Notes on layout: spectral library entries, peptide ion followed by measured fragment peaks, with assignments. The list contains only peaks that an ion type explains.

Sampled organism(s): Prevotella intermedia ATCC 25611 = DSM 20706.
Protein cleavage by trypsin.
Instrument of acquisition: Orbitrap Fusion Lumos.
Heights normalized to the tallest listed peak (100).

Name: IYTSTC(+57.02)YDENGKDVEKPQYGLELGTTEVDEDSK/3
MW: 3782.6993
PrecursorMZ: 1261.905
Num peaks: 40
129.102 35 y1-H2O
136.075 42 imm(Y)
147.113 12 y1
226.118 28 internal-PQ
234.144 62 y2
249.159 100 a2
265.119 14 internal-YT
277.154 58 b2
349.171 25 y3
360.192 11 b3-H2O
378.202 40 b3
460.201 12 y4-H2O
478.214 37 y4
548.271 13 b5-H2O
559.286 11 internal-PQYGL
593.240 43 y5
688.330 11 internal-PQYGLE
692.308 27 y6
821.352 25 y7
922.397 27 y8
940.940 32 y17++
1004.984 12 y18++
1023.448 29 y9
1080.468 92 y10
1176.545 12 y21++
1193.550 51 y11
1256.234 30 precursor-NH3+++
1304.584 16 y12-H2O
1322.594 39 y12
1382.142 11 y25-NH3++
1435.684 17 y13
1439.655 13 y26-NH3++
1492.695 44 y14
1628.698 11 b14-H2O
1655.763 27 y15
1745.768 11 y31-NH3++
1775.755 13 b15
1862.859 14 y17-H2O
1880.867 50 y17
1903.829 15 b16
Confidence in the match: 0.99